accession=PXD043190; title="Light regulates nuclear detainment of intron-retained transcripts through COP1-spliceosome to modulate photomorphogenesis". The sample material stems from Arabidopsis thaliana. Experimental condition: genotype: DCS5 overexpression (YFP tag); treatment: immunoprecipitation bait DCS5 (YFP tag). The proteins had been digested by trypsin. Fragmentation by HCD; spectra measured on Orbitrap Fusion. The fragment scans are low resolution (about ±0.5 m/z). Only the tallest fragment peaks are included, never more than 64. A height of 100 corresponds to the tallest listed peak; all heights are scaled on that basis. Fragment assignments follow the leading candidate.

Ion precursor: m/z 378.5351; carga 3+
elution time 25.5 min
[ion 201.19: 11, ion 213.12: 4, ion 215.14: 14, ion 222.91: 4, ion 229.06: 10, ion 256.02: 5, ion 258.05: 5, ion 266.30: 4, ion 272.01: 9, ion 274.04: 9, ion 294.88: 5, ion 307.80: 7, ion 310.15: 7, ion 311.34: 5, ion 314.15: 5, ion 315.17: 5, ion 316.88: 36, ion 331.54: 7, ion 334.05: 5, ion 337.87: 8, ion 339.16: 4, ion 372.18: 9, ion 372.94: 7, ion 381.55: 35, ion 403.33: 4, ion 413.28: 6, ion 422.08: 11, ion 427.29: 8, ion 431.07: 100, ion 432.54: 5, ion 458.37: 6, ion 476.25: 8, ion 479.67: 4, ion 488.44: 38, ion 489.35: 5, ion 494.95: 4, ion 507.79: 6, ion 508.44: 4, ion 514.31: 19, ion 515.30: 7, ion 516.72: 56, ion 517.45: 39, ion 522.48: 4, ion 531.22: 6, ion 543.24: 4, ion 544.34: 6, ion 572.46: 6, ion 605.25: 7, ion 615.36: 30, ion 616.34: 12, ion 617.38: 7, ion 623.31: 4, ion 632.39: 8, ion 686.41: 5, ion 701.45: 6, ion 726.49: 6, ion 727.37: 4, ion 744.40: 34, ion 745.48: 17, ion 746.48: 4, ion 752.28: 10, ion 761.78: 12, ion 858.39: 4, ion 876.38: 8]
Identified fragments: 531.22: y4; 632.39: y5 +T; 316.88: y5++; 381.55: y6++ +E; 431.07: y7++ +V; 488.44: y8++ +D; 516.72: y9++ +G; 274.04: b3 +TGD; 514.31: y4-NH3; 372.18: y6-H2O++; 515.30: y4-NH3 isotope
Putative peptide: TGDVETSLRR (prob. 99%)
Modifications: none
Intensity explained: 43%
Backbone bonds with an ion: 6 of 9
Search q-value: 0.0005
Residues whose order the peaks leave open: S7-R10